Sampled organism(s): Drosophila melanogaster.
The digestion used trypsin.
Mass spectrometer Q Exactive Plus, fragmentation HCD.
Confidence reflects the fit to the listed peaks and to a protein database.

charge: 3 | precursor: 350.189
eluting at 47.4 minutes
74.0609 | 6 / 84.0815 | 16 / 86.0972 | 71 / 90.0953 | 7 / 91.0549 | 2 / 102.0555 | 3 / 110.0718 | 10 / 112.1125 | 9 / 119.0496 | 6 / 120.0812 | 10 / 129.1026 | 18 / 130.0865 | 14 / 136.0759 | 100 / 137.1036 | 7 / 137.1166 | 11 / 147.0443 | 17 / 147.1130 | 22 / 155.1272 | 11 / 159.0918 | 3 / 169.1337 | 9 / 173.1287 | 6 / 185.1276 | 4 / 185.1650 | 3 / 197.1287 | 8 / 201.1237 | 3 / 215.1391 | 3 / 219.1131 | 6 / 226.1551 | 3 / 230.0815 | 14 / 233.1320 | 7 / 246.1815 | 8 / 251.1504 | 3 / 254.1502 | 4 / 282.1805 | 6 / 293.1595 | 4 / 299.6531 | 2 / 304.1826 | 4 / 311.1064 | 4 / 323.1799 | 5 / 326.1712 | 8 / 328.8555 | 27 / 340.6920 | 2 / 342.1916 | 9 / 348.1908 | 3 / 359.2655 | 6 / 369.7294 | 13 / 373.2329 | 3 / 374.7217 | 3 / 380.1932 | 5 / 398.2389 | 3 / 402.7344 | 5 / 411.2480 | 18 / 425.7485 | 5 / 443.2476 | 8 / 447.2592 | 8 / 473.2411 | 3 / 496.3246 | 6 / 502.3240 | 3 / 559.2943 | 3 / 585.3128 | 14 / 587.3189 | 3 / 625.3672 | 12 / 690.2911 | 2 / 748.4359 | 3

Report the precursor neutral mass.
1047.545 Da; that is (m/z − 1.00728) times 3.

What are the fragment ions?
74.0609 y1++ | 84.0815 immonium K-NH3 | 86.0972 immonium L/I | 102.0555 immonium E | 110.0718 immonium H | 129.1026 y1-H2O | 130.0865 y1-NH3 | 136.0759 immonium Y | 147.1130 y1 | 246.1815 y2 | 251.1504 int(HL) | 304.1826 y5-H2O++ | 311.1064 b2 | 328.8555 precursor-CH4SO+++ | 359.2655 y3 | 369.7294 y6++ | 380.1932 int(IEH) | 411.2480 y7-CH4SO++ | 443.2476 y7++ | 496.3246 y4 | 625.3672 y5 | 690.2911 b5

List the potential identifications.
YM[+15.9949]IEHLVK, 99%

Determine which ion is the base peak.
The peak at m/z 136.0759 belongs to immonium Y, i.e. the immonium ion of tyrosine.

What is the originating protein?
Serine/threonine-protein kinase polo (polo, P52304), residues 466 to 473.

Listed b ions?
b2 and b5.